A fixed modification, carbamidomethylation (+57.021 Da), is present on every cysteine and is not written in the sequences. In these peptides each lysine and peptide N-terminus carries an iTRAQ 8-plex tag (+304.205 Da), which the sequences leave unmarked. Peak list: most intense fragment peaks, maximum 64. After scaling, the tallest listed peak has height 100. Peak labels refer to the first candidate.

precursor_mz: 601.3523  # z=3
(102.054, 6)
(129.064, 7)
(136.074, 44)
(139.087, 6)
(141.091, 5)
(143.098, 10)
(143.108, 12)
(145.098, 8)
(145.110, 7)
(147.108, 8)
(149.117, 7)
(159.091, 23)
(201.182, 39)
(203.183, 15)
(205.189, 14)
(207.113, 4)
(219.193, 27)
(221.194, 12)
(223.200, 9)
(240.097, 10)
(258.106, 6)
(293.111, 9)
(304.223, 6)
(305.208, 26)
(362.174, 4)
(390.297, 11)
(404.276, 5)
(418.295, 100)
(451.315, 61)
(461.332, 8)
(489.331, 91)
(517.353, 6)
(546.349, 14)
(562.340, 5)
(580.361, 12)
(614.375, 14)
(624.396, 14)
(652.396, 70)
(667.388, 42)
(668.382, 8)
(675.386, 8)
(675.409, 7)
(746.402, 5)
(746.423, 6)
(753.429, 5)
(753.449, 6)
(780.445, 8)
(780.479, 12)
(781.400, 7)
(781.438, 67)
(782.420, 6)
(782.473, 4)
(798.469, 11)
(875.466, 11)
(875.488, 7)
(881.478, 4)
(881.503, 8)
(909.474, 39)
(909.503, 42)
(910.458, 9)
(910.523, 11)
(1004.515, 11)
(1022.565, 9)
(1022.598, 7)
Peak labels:
ion	m/z
y1	451.315
y2	580.361
y3	667.388
y4	780.479
b1	418.295
b2	489.331
b3	652.396
b4	781.438
b5	909.503
b6	1022.598
y2-H2O	562.340
a1	390.297
a2	461.332
a3	624.396
a4	753.449
a5	881.503
int(EQ-H2O)	240.097
int(EQ)	258.106
int(YE)	293.111
immonium E	102.054
immonium Y	136.074
Candidates, best first:
  LAYEQILSEK 0.99
Elemental formula: C68[13C]14H136N18[15N]2O24; Calculated mass: 1801.0447 Da; Error: -5.3 ppm; Share of listed intensity explained: 58%; Backbone bonds with an ion: 9 of 9; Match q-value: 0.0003; Measured neutral mass: 1801.035 Da

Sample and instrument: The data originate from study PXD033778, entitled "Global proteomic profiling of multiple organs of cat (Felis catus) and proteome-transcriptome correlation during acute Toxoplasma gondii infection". organism=Felis catus. Protein cleavage by trypsin. Acquisition instrument: TripleTOF 5600.